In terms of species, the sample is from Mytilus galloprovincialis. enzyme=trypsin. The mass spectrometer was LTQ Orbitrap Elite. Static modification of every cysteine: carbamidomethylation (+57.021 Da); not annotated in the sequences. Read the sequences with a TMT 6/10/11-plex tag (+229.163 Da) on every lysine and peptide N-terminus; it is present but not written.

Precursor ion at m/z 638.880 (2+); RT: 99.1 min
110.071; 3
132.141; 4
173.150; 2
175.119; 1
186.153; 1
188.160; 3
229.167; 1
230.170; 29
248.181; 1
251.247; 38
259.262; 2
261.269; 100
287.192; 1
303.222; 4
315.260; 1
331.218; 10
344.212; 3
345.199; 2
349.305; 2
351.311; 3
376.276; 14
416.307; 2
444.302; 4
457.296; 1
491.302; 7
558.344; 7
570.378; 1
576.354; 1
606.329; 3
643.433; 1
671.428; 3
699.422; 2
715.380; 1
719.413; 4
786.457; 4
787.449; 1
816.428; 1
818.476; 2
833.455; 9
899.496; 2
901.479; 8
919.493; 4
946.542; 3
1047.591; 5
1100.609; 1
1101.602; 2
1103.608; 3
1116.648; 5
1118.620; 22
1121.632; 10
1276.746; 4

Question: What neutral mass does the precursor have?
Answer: 1275.745 Da, from (m/z − 1.00728) × 2.

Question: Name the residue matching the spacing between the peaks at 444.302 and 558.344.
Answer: For a gap of 114.042, the match is asparagine (N), with residue mass 114.043.

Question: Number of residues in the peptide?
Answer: Number of residues: 7.

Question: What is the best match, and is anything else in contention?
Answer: TLNIDDK
Assignment confidence: 99%

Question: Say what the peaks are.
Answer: cleaved tag at 230.170, a1 at 303.222, b1 at 331.218, y1 at 376.276, a2 at 416.307, b2 at 444.302, y2 at 491.302, b3 at 558.344, y3 at 606.329, a4 at 643.433, b4 at 671.428, y4 at 719.413, b5 at 786.457, y5-NH3 at 816.428, y5 at 833.455, b6 at 901.479, y6 at 946.542, p at 1276.746

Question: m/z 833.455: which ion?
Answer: mz=833.455; ion=y5; description=the last 5 residues (NIDDK), charge 1+